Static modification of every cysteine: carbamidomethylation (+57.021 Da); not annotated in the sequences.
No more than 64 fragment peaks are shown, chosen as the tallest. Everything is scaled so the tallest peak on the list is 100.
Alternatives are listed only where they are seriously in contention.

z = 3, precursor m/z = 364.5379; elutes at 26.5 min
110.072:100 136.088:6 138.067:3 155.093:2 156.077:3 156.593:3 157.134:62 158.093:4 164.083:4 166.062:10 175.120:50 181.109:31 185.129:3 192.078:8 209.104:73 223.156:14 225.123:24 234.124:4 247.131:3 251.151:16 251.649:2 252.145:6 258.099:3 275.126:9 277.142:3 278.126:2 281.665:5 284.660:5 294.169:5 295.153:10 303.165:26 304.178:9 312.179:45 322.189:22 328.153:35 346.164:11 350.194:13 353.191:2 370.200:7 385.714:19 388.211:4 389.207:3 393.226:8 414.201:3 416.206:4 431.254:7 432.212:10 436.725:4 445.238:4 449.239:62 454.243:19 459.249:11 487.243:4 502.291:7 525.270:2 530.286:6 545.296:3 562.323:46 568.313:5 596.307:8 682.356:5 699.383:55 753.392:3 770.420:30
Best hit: AIHAHIHHR
Match confidence: 0.99
Molecular formula: C48H74N20O10
Order not shown by the fragments: A1-I2
Peak labels:
110.072 100 immonium H
136.088 6 none
138.067 3 none
155.093 2 none
156.077 3 none
156.593 3 y2^2
157.134 62 a2
158.093 4 y1-NH3
164.083 4 none
166.062 10 none
175.120 50 y1
181.109 31 internal HA-CO
185.129 3 b2
192.078 8 none
209.104 73 internal HA
223.156 14 internal IH-CO
225.123 24 y3^2
234.124 4 none
247.131 3 internal HH-CO
251.151 16 internal IH
251.649 2 none
252.145 6 none
258.099 3 none
275.126 9 internal HH
277.142 3 none
278.126 2 none
281.665 5 y4^2
284.660 5 none
294.169 5 y2-H2O
295.153 10 y2-NH3
303.165 26 y7^3
304.178 9 b3-H2O
312.179 45 y2
322.189 22 b3
328.153 35 none
346.164 11 internal HAH
350.194 13 y5^2
353.191 2 none
370.200 7 none
385.714 19 y6^2
388.211 4 internal HIH
389.207 3 none
393.226 8 b4
414.201 3 none
416.206 4 none
431.254 7 none
432.212 10 y3-NH3
436.725 4 none
445.238 4 none
449.239 62 y3
454.243 19 y7^2
459.249 11 b8^2
487.243 4 none
502.291 7 a5
525.270 2 internal HIHH
530.286 6 b5
545.296 3 y4-NH3
562.323 46 y4
568.313 5 none
596.307 8 none
682.356 5 y5-NH3
699.383 55 y5
753.392 3 y6-NH3
770.420 30 y6

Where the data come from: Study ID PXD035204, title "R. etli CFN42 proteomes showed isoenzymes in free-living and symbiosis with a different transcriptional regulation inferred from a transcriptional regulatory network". The sample was prepared from Rhizobium etli CFN 42. The sample: strain: CFN42; material: free-living cells; setting: free-living culture; time: 6 h growth; medium: minimal medium with ammonium chloride and succinate. Enzymatic digestion was performed using trypsin. How were the spectra acquired? On LTQ, using HCD.